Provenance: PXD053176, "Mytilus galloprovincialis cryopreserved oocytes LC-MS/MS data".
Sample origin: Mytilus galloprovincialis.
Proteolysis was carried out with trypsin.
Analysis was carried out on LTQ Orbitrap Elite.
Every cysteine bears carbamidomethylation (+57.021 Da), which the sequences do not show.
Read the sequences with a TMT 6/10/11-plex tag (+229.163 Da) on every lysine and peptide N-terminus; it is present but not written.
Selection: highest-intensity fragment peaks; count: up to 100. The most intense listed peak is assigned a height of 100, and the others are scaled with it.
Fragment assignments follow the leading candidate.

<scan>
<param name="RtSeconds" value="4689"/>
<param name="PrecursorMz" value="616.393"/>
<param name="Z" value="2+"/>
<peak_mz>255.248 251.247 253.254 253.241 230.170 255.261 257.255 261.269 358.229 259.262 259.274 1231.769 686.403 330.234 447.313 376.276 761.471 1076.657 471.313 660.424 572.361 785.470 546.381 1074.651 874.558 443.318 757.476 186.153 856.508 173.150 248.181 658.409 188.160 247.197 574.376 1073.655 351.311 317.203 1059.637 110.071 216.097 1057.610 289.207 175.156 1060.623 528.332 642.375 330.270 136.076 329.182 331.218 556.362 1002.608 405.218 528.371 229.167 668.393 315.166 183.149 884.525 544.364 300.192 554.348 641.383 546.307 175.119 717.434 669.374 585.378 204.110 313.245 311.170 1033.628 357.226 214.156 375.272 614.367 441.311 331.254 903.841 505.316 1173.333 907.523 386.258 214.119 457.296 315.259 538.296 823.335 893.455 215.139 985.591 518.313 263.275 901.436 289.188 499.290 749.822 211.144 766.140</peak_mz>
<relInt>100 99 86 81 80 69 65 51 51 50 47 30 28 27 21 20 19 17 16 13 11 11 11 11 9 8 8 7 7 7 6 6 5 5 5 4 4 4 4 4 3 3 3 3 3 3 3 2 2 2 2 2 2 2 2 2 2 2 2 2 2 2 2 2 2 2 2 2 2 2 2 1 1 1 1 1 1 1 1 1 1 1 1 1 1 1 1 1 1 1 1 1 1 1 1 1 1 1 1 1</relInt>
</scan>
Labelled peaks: 376.276 [y1]; 447.313 [y2]; 546.381 [y3]; 660.424 [y4]; 761.471 [y5]; 874.558 [y6]; 358.229 [b1]; 471.313 [b2]; 572.361 [b3]; 686.403 [b4]; 785.470 [b5]; 856.508 [b6]; 528.371 [y3-H2O]; 554.348 [b3-H2O]; 668.393 [b4-H2O]; 669.374 [b4-NH3]; 330.234 [a1]; 443.318 [a2]; 544.364 [a3]; 658.409 [a4]; 757.476 [a5]; 1231.769 [parent]; 311.170 [int(ITN-H2O)]; 315.166 [int(TNV)]; 329.182 [int(ITN)]; 230.170 [tag ion]
Ranking: {"QITNVAK": "99%"}
Modified residues: only the fixed ones
Theoretical neutral mass: 1230.7702 Da
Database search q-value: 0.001
Taxon: Mytilus galloprovincialis
Precursor neutral mass: 1230.771 Da
Residues whose order the peaks leave open: none